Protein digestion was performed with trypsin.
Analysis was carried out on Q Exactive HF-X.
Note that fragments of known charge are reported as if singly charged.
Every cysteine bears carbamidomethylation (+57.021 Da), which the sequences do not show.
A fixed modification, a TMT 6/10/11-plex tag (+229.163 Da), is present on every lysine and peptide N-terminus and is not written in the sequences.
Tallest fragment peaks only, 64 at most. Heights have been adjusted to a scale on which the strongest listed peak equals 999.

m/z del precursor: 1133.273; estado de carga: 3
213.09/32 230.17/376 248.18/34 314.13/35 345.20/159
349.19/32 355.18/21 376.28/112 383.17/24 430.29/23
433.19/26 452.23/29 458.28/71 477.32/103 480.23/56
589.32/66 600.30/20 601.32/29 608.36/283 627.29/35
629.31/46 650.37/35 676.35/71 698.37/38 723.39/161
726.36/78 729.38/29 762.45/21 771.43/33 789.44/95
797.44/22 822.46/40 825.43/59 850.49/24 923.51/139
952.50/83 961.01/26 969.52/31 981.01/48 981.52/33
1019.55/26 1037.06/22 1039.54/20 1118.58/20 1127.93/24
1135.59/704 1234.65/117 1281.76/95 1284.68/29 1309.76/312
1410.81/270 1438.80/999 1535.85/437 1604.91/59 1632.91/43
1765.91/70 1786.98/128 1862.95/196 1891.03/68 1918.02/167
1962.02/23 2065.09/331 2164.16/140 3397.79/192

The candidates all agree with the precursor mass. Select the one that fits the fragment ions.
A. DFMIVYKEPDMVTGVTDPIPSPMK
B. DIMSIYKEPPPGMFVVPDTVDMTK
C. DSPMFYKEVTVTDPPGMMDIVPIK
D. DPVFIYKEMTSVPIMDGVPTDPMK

The answer is DIMSIYKEPPPGMFVVPDTVDMTK, option B.

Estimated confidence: secure, 99%
Annotation:
int(PD) 213.09
cleaved tag 230.17
int(PDT) 314.13
b1 345.20
int(PPPG) 349.19
y1 376.28
int(PPGM) 383.17
a2 430.29
int(PGMF) 433.19
b2 458.28
y2 477.32
int(PPPGM) 480.23
b3 589.32
y3 608.36
int(PPPGMF) 627.29
int(PPGMFV) 629.31
int(YKE) 650.37
b4 676.35
y4 723.39
b5-H2O 771.43
b5 789.44
y5 822.46
y6 923.51
b6 952.50
y8 1135.59
y9 1234.65
a7 1281.76
b7 1309.76
a8 1410.81
b8 1438.80
b9 1535.85
a10 1604.91
b10 1632.91
y14 1765.91
b12 1786.98
y15 1862.95
b13 1918.02
b14 2065.09
b15 2164.16
parent 3397.79